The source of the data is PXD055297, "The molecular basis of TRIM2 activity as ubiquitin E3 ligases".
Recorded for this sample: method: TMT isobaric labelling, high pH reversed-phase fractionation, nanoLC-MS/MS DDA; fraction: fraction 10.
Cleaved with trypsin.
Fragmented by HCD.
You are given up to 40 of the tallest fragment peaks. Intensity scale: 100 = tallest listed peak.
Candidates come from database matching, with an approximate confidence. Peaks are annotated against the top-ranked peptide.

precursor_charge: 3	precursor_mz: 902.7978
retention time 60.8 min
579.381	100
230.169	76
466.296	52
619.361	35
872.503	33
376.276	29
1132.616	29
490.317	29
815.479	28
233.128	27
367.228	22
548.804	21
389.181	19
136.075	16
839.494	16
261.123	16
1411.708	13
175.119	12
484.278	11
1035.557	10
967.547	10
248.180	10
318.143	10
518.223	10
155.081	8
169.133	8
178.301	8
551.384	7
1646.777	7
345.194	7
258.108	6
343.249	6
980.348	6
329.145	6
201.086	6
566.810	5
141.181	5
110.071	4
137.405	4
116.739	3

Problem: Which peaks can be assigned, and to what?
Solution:
376.276  y1
490.317  y2
619.361  y3
815.479  y5
872.503  y6
1035.557  y7
1132.616  y8
566.810  y8^2
367.228  b1
466.296  b2
579.381  b3
839.494  b5
967.547  b6
484.278  b6^2
548.804  b7^2
1411.708  b10
551.384  a3
155.081  int(GP)
201.086  int(EA)
233.128  int(PY-CO)
258.108  int(QE)
261.123  int(PY)
318.143  int(PYG)
329.145  int(QEA)
389.181  int(PYQ)
518.223  int(PYQE)
110.071  immonium H
136.075  immonium Y
230.169  intact tag

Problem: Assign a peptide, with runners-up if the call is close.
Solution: (tmt)-HVLPYQEAEDYPYGPVENK(tmt)
How sure: high

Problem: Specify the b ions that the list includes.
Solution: b1, b2, b3, b5, b6, b7 and b10.

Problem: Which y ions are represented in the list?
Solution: y1, y2, y3, y5, y6, y7 and y8.